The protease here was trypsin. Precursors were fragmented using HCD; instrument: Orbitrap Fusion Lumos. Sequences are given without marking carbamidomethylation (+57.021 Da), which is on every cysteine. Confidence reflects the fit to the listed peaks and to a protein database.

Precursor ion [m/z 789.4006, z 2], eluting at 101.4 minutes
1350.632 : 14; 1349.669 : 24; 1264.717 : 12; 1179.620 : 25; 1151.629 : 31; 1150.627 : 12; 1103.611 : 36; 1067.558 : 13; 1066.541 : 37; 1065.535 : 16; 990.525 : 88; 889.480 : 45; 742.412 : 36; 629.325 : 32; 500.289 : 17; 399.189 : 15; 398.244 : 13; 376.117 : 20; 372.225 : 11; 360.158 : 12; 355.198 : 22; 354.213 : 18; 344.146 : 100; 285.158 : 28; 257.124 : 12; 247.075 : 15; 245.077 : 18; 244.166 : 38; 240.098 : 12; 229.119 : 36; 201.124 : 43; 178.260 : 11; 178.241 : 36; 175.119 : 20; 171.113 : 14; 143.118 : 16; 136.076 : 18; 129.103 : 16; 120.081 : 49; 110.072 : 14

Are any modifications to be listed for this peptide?
Negative.

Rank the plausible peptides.
- VEDMLTFLEQQPK, probability 99%

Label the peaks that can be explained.
120.081 = imm(F); 129.103 = y1-H2O; 201.124 = a2; 229.119 = b2; 244.166 = y2; 245.077 = internal-ED; 247.075 = internal-DM; 257.124 = internal-QQ; 344.146 = b3; 354.213 = y3-H2O; 355.198 = y3-NH3; 360.158 = internal-DML; 372.225 = y3; 376.117 = internal-EDM; 500.289 = y4; 629.325 = y5; 742.412 = y6; 889.480 = y7; 990.525 = y8; 1103.611 = y9; 1349.669 = y11

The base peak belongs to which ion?
The peak at m/z 344.146 belongs to b3, i.e. the first 3 residues (VED), charge 1+.

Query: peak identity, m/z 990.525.
m/z 990.525 corresponds to y8, i.e. the last 8 residues (TFLEQQPK), charge 1+.